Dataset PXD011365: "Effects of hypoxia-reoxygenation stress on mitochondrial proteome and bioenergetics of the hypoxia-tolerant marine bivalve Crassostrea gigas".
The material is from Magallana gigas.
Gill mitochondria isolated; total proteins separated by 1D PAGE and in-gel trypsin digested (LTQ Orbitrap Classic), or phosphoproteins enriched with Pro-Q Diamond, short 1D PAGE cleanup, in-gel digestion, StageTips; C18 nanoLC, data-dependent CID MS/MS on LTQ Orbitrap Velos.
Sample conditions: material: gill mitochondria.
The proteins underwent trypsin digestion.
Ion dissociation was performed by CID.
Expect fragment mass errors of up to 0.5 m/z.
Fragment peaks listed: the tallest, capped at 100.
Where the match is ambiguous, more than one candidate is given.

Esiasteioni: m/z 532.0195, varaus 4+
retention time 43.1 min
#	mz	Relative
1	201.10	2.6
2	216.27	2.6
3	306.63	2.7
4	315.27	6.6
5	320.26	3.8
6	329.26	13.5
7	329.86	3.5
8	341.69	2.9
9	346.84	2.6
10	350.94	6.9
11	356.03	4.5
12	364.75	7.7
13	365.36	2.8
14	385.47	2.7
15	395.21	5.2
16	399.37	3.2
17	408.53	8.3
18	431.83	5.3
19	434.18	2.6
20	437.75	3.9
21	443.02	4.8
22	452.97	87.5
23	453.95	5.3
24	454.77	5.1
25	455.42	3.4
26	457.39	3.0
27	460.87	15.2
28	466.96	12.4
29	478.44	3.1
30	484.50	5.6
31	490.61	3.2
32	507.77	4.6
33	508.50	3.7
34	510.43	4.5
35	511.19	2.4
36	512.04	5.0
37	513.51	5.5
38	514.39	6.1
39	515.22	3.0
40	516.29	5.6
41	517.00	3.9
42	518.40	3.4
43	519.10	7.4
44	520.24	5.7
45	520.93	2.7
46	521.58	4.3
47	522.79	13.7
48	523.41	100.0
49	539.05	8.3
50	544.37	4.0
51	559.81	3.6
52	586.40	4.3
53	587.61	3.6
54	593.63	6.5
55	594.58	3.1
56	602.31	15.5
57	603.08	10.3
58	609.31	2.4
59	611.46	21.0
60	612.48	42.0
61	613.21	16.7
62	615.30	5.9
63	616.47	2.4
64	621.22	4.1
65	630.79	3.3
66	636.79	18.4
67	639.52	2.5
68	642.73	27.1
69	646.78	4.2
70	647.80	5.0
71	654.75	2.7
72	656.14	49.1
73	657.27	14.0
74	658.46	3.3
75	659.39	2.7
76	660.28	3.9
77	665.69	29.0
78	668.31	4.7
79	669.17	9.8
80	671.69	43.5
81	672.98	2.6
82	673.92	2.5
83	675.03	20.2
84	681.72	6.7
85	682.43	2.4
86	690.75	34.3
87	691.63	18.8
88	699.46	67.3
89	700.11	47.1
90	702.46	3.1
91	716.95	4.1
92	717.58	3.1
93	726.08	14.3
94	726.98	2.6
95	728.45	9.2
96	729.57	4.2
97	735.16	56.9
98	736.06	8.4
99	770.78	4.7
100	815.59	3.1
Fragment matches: 452.97 y7 2+ | 539.05 y9 2+ +GD | 612.48 y10 2+ +F | 656.14 y11 2+ +S | 699.46 y12 2+ +S | 735.16 y13 2+ +A | 671.69 y18 3+ | 201.10 b2 +LS | 329.26 b3 +K | 586.40 b5 +QE | 728.45 b7 +AA | 611.46 b12 2+ | 669.17 b13 2+ +D | 726.08 y13-H2O 2+ | 602.31 b12-H2O 2+ | 408.53 b8 2+ or y10 3+ | 729.57 b7 isotope
Plausible peptides:
* LSKQEAASSFGDDRMLIEK, 99%
Error: -1.5 ppm
Matched intensity: 41%
Backbone bonds with an ion: 11 of 18
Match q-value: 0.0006
Precursor neutral mass: 2124.049 Da
Stretches of unproven order: Q4-E5, G11-D12, R14-K19